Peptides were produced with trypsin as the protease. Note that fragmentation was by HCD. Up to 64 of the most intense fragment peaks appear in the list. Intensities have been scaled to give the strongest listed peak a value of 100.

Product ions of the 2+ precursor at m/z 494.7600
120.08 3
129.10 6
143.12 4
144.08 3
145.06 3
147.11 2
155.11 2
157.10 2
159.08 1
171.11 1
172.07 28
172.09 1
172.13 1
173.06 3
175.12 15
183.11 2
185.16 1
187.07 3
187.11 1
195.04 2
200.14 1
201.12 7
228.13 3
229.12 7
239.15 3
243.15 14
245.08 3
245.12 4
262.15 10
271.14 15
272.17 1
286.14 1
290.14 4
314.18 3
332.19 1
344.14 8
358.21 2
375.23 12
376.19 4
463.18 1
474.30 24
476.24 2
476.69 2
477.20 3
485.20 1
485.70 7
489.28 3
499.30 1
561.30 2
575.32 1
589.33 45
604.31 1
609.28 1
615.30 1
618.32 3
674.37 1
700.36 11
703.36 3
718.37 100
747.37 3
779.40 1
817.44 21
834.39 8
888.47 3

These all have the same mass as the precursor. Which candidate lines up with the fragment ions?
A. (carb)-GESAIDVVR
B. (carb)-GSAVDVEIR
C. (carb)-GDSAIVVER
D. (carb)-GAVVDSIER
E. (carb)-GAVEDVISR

E ((carb)-GAVEDVISR). Matched b and y ions stand at 2 for A, 2 for B, 2 for C, 6 for D and 10 for E.

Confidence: 0.90
Peak annotations:
ion	m/z
y1	175.12
y2	262.15
y3	375.23
y4	474.30
y5	589.33
y6	718.37
y7	817.44
y8	888.47
b2	172.07
b3	271.14
y2-NH3	245.12
y3-NH3	358.21
y6-H2O	700.36
a2	144.08
a3	243.15
int. AV-CO	143.12
int. AV	171.11
int. IS-H2O	183.11
int. IS	201.12
int. VE	229.12
int. ED	245.08
int. VED	344.14